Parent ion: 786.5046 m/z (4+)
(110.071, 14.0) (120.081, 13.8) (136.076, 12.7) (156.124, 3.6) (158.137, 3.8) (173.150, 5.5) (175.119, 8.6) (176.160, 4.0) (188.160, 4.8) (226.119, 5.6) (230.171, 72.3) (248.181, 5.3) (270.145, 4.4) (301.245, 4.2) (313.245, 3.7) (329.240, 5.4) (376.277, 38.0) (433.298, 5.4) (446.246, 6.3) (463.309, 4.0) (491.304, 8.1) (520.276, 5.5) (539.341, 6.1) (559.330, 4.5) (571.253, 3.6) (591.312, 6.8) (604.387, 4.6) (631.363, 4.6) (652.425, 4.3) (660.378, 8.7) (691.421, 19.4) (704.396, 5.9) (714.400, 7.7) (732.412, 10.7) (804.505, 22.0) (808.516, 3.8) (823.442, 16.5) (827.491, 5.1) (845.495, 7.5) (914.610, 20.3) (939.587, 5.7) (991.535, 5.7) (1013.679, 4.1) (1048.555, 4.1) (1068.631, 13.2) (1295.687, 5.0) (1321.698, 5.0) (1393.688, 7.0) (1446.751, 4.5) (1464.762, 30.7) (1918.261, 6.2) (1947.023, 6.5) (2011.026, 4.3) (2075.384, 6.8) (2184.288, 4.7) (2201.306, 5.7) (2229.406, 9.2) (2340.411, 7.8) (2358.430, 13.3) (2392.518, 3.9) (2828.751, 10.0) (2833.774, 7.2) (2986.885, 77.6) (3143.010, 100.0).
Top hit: [+229.1629]-VLK[+229.1629]DVYALK[+229.1629]K[+229.1629]PYGVLYK[+229.1629], firm
Modifications: a TMT 6/10/11-plex tag on the N-terminus, a TMT 6/10/11-plex tag on K3, a TMT 6/10/11-plex tag on K9, a TMT 6/10/11-plex tag on K10 and a TMT 6/10/11-plex tag on K17
Elemental formula: C138[13C]20H257N26[15N]5O33
Monoisotopic mass: 3141.9908 Da
Error: -0.5 ppm
Share of listed intensity explained: 41%
Bonds covered: 9 of 16
Stretches of unproven order: L2-D4, Y6-K10, P11-Y12
Assigned peaks:
136.076: Imm-Y
230.171: tag ion
301.245: a1
329.240: b1
376.277: y1
539.341: y2
652.425: y3
808.516: y5
914.610: b4
1013.679: b5
1068.631: y7
2075.384: b10
2229.406: y13
2392.518: b13
3143.010: parent

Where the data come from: The sample was prepared from Homo sapiens. Recorded for this sample: strain: iPSC line with NKX2-1 GFP and SFTPC tdTomato reporters; material: iPSC-derived alveolar epithelial type 2 cells; genotype: doxycycline-inducible KRAS G12D in AAVS1; extract: whole proteome; tmt mix: doxycycline vs vehicle. Proteins were proteolysed with trypsin. The peptides were measured on Q Exactive HF-X. These are deconvoluted peaks, so an ion of higher charge, the precursor included, can appear at its 1+ m/z.